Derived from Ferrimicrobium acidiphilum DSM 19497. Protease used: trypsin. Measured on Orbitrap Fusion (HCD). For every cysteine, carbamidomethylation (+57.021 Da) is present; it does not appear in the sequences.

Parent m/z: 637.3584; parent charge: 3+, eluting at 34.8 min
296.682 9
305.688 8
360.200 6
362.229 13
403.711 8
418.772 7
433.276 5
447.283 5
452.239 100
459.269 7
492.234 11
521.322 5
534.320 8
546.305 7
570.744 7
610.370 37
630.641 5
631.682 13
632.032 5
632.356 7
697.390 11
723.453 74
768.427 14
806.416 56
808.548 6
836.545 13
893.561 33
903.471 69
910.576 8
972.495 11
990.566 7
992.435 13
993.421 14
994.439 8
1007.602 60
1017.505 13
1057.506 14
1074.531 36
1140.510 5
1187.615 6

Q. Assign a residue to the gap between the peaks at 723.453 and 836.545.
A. The gap comes to 113.092. The residue that fits is leucine or isoleucine (L/I), residue mass 113.084.

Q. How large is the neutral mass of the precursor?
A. The neutral mass is 1909.053 Da, from (m/z − 1.00728) × 3.

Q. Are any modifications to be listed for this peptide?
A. The answer is no.

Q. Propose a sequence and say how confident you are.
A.
#1 RAPITAIIGNPPYSVGQR | very strong, 99%

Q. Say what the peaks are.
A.
m/z 296.682: b(6)-H2O^2+
m/z 305.688: b(6)^2+
m/z 360.200: y(3)
m/z 362.229: b(7)^2+
m/z 403.711: y(7)^2+
m/z 418.772: b(8)^2+
m/z 447.283: b(9)^2+
m/z 452.239: y(8)^2+
m/z 459.269: y(4)
m/z 521.322: b(5)-H2O
m/z 546.305: y(5)
m/z 610.370: b(6)
m/z 631.682: parent-NH3^3+
m/z 723.453: b(7)
m/z 806.416: y(7)
m/z 836.545: b(8)
m/z 893.561: b(9)
m/z 903.471: y(8)
m/z 990.566: b(10)-NH3
m/z 1007.602: b(10)
m/z 1017.505: y(9)
m/z 1057.506: y(10)-NH3
m/z 1074.531: y(10)
m/z 1187.615: y(11)

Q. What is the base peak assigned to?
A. m/z 452.239 = y(8)^2+; the last 8 residues (PPYSVGQR), charge 2+.

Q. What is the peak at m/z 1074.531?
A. Identity of m/z 1074.531: y(10) - the last 10 residues (GNPPYSVGQR), charge 1+.

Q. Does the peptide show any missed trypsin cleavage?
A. 1, namely after R1.